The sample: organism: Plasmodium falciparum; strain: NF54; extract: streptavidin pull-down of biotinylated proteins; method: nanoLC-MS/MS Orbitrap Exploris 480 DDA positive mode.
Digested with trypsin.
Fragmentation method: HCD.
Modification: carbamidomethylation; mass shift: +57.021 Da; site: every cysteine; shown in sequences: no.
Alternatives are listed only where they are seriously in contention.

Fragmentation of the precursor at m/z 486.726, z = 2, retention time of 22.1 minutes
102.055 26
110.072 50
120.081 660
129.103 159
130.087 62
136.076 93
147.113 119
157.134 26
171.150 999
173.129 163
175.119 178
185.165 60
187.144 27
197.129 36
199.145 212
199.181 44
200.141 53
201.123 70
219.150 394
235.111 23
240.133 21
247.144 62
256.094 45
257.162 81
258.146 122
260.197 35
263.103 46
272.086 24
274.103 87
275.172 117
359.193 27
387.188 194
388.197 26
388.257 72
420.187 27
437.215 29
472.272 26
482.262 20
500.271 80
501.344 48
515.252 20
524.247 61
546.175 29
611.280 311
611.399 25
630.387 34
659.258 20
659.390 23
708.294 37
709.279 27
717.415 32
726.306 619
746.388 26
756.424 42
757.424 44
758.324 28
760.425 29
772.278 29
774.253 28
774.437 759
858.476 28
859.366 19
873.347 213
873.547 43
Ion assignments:
175.12: y1 +R
437.22: y3 +FD
524.25: y4 +S
611.28: y5 +S
726.31: y6 +D
247.14: b2 +VF
420.19: y3-17
708.29: y6-18
709.28: y6-17
219.15: a2
120.08: F immonium
Interpretation: VFDSSFDR [0.99]
Mods: none; Elemental formula: C43H61N11O15; Calculated monoisotopic mass: 971.4349 Da; Matched intensity: 34%; Bonds covered: 5 of 7; Measured neutral mass: 971.437 Da; Order not fixed by the main ion series: V1-F2, F6-D7
Further peaks fit a co-eluting peptide: VVGSELIQK (2+), giving y1 147.11, b2 199.15, y2 275.17, y3 388.26, y4 501.34, y5 630.39, y6 717.42, y7 774.44